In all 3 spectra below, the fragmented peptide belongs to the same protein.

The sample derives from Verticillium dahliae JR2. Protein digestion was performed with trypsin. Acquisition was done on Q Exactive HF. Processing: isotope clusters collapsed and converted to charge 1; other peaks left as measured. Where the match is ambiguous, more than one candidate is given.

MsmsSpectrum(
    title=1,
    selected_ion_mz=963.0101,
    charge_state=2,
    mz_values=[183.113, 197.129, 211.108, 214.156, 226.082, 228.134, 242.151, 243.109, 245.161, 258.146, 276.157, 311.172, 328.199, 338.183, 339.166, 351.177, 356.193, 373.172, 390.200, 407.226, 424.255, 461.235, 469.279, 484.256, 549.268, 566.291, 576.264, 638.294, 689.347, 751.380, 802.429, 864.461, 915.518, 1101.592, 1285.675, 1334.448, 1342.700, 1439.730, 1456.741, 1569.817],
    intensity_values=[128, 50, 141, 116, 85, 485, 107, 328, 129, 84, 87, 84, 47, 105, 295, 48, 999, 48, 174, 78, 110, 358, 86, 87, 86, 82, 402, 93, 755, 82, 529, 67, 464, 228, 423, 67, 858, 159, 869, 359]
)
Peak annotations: [(276.157, "y2 +EK"), (390.200, "y3 +N"), (461.235, "y4 +A"), (576.264, "y5 +D"), (689.347, "y6 +L"), (802.429, "y7 +I"), (915.518, "y8 +L"), (1101.592, "y9 +W"), (1285.675, "y11 +PS"), (1342.700, "y12 +G"), (1456.741, "y13 +N"), (1569.817, "y14 +L"), (228.134, "b2 +LN"), (356.193, "b3 +Q"), (469.279, "b4 +L"), (258.146, "y2-H2O"), (373.172, "y3-NH3"), (1439.730, "y13-NH3"), (211.108, "b2-NH3"), (338.183, "b3-H2O"), (339.166, "b3-NH3"), (566.291, "b5-NH3"), (328.199, "a3"), (214.156, "int. QL-CO"), (242.151, "int. QL"), (243.109, "int. NQ"), (484.256, "int. PSWL")]
Potential peptides:
1) LNQLNGPSWLILDANEK [almost certain]

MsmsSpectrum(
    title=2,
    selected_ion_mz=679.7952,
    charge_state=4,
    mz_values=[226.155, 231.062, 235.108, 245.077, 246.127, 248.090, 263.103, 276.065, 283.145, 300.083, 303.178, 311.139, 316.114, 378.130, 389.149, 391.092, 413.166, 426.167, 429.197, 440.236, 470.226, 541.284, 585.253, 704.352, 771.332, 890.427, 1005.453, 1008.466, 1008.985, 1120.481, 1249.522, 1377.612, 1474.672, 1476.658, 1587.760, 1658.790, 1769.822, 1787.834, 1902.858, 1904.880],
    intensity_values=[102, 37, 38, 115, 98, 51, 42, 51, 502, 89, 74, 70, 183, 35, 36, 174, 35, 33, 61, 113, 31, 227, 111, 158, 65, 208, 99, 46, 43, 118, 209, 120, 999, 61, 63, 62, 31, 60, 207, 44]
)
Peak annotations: [(303.178, "y2 +QR"), (440.236, "y3 +H"), (541.284, "y4 +T"), (704.352, "y5 +Y"), (890.427, "y6 +W"), (1005.453, "y7 +D"), (1120.481, "y8 +D"), (1249.522, "y9 +E"), (1377.612, "y10 +K"), (1474.672, "y11 +P"), (1587.760, "y12 +L"), (1658.790, "y13 +A"), (1787.834, "y14 +E"), (1902.858, "y15 +D"), (311.139, "b2 +YF"), (426.167, "b3 +D"), (1769.822, "y14-H2O"), (283.145, "a2"), (226.155, "int. PK"), (231.062, "int. DD"), (235.108, "int. FD-CO"), (245.077, "int. DE"), (263.103, "int. FD"), (276.065, "int. DC(cam)"), (316.114, "int. DEA"), (378.130, "int. FDD"), (389.149, "int. DC(cam)I"), (391.092, "int. DDC(cam)"), (429.197, "int. IDEA"), (470.226, "int. PKED"), (585.253, "int. PKEDD"), (771.332, "int. PKEDDW")]
Potential peptides:
1) YFDDC(cam)IDEALPKEDDWYTHQR [almost certain]

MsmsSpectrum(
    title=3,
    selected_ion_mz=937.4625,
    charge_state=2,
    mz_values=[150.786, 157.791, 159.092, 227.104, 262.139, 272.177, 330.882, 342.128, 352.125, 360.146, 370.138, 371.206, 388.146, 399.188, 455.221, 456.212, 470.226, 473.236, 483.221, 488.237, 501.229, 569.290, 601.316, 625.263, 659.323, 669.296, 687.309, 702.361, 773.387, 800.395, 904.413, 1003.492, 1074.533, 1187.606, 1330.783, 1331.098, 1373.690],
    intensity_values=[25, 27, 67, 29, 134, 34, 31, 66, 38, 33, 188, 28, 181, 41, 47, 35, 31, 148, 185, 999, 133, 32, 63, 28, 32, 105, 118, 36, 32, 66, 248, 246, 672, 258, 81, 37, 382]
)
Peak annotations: [(262.139, "y2 +DK"), (488.237, "y4 +PE"), (601.316, "y5 +L"), (702.361, "y6 +T"), (904.413, "y8 +SD"), (1003.492, "y9 +V"), (1074.533, "y10 +A"), (1187.606, "y11 +I"), (1373.690, "y12 +W"), (388.146, "b5"), (501.229, "b6 +I"), (687.309, "b7 +W"), (800.395, "b8 +I"), (470.226, "y4-H2O"), (370.138, "b5-H2O"), (483.221, "b6-H2O"), (669.296, "b7-H2O"), (473.236, "a6"), (227.104, "int. PE"), (342.128, "int. PED"), (371.206, "int. WIA"), (159.092, "W immonium")]
Potential peptides:
1) DGTGGIWIAVSDTLPEDK [almost certain]

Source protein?
Amine oxidase domain-containing protein (BJF96_g5050, A0A2J8ECS8).

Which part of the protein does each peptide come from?
LNQLNGPSWLILDANEK (24-40), YFDDCIDEALPKEDDWYTHQR (69-89), DGTGGIWIAVSDTLPEDK (214-231).

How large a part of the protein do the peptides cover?
They cover 10% of the protein, 56 of its 537 residues.